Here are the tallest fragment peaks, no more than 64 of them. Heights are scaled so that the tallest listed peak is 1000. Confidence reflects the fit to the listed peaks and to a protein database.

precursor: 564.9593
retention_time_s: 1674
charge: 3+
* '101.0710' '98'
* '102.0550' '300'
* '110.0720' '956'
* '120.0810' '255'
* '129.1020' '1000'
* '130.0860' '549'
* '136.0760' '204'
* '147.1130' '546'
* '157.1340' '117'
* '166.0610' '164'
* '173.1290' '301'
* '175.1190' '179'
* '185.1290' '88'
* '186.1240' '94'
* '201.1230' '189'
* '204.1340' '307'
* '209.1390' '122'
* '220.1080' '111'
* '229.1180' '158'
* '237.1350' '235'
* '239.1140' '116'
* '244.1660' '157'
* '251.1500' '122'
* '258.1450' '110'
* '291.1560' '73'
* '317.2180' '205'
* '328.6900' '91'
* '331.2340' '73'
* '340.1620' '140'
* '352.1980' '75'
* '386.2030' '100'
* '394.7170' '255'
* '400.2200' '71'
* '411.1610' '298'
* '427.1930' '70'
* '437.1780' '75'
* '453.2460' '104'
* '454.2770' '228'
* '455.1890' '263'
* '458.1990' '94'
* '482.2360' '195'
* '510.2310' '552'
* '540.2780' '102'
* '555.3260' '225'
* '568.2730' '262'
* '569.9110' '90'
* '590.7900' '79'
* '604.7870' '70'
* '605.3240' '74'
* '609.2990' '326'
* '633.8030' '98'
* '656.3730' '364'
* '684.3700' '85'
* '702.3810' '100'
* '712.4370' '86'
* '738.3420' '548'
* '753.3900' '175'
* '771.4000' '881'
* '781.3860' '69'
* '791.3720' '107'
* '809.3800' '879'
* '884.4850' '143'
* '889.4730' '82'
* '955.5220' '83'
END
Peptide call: DGTHVVEALDTTHIGK, probability 99%
Mods: none; Calculated mass: 1691.8479 Da; Share of listed intensity explained: 76%; Bond coverage: 12 of 15; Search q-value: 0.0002; Precursor neutral mass: 1691.856 Da
Identified fragments:
  102.0550 imm. E
  110.0720 imm. H
  129.1020 y1-H2O+
  130.0860 y1-NH3+
  147.1130 y1+
  157.1340 int. AL-CO
  185.1290 int. AL
  186.1240 y2-H2O+
  201.1230 int. VE-CO
  204.1340 y2+
  209.1390 int. HV-CO
  229.1180 int. VE
  237.1350 int. HV
  239.1140 int. TH
  251.1500 int. HI
  317.2180 y3+
  328.6900 y6++
  340.1620 int. TTH
  352.1980 int. THI
  386.2030 y7++
  411.1610 b4+
  453.2460 int. TTHI
  454.2770 y4+
  455.1890 int. DTTH
  482.2360 a5+
  510.2310 b5+
  555.3260 y5+
  609.2990 b6+
  656.3730 y6+
  738.3420 b7+
  753.3900 y7-H2O+
  771.4000 y7+
  781.3860 a8+
  791.3720 b8-H2O+
  809.3800 b8+
  884.4850 y8+
  955.5220 y9+

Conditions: enzyme=trypsin. The peptides were measured on Q Exactive HF-X.